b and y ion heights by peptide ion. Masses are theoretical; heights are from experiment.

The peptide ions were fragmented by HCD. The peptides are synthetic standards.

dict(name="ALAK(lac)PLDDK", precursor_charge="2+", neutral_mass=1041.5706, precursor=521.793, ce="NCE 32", mass=[147.11, 185.13, 256.17, 262.14, 377.17, 394.21, 429.73, 456.28, 486.27, 490.25, 553.33, 587.30, 781.45, 787.42, 858.46, 971.54], intensity=[10, 47, 6, 13, 11, 5, 12, 4, 4, 4, 1, 100, 1, 13, 39, 1], ann=["y1", "b2", "b3", "y2", "y3", "y6++", "y7++", "b4", "y8++", "y4", "b5", "y5", "b7", "y6", "y7", "y8"])

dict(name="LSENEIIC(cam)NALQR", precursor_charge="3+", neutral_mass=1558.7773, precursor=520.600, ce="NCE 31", mass=[175.12, 201.12, 303.18, 381.19, 416.26, 444.21, 487.30, 573.25, 601.34, 686.34, 761.37, 799.42, 874.46, 987.54, 1144.53], intensity=[100, 18, 28, 12, 69, 20, 69, 52, 71, 53, 82, 4, 15, 1, 1], ann=["y1", "b2", "y2", "y6++", "y3", "b4", "y4", "b5", "y5", "b6", "y6", "b7", "y7", "y8", "b10"])

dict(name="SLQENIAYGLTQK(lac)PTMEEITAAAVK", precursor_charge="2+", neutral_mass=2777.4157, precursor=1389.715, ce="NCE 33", mass=[147.11, 201.12, 317.22, 329.18, 388.26, 458.22, 459.29, 560.34, 572.27, 673.42, 685.35, 756.39, 802.47, 1260.65, 1460.77, 1689.87, 1859.98], intensity=[7, 10, 6, 16, 12, 10, 9, 21, 14, 9, 23, 8, 14, 100, 25, 18, 25], ann=["y1", "b2", "y3", "b3", "y4", "b4", "y5", "y6", "b5", "y7", "b6", "b7", "y8", "y12", "y13", "y15", "y17"])